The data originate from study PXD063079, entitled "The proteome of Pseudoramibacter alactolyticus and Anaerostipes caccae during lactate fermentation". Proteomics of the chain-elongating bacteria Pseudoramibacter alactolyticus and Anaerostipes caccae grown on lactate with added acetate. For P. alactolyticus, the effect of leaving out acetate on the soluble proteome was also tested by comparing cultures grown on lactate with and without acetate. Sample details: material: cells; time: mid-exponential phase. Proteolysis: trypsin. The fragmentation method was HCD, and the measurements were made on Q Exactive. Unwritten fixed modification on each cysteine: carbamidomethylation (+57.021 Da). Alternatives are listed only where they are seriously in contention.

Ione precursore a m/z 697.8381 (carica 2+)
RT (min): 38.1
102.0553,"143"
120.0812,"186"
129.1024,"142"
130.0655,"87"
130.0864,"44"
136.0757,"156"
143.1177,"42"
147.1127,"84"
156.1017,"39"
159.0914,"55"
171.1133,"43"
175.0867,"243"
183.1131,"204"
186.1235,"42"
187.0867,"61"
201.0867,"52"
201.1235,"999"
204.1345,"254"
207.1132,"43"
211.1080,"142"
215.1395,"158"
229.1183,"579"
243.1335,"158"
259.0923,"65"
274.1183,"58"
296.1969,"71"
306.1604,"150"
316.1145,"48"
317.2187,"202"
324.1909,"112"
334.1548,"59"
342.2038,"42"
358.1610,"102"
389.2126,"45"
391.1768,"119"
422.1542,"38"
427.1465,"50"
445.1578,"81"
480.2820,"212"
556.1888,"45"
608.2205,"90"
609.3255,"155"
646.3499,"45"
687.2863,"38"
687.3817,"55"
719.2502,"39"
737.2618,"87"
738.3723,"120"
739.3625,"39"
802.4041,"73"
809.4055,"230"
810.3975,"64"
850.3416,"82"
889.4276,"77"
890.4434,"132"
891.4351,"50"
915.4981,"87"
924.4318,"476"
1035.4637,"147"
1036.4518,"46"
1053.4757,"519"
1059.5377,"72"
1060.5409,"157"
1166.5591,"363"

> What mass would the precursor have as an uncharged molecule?
Neutral mass: 1393.662 Da; formula: (m/z − 1.00728) × 2.

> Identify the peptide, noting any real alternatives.
EVIEDAEEYLGK
Est. probability: 99%
Other candidates: nothing close

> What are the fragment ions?
201.1235 is a2, 229.1183 is b2, 1053.4757 is y9, 924.4318 is y8, 1166.5591 is y10, 204.1345 is y2, 809.4055 is y7, 480.2820 is y4, 317.2187 is y3, 243.1335 is internal IE, 215.1395 is internal IE-CO, 136.0757 is immonium Y, 609.3255 is y5, 1035.4637 is y9-H2O, 102.0553 is a1, 211.1080 is b2-H2O, 129.1024 is y1-H2O, 738.3723 is y6, 324.1909 is b3-H2O, 358.1610 is internal IED, 147.1127 is y1, 445.1578 is internal EDAE, 259.0923 is internal EE, 201.0867 is internal AE, 316.1145 is internal EDA, 1036.4518 is y9-NH3, 130.0864 is y1-NH3, 171.1133 is internal LG, 143.1177 is internal LG-CO, 186.1235 is y2-H2O, 342.2038 is b3, 422.1542 is internal EEY
Probably co-isolated: FWGLGADGTVGANK [z=2] - 334.1548 is b2, 389.2126 is y4, 391.1768 is b3, 646.3499 is y7, 1059.5377 is y12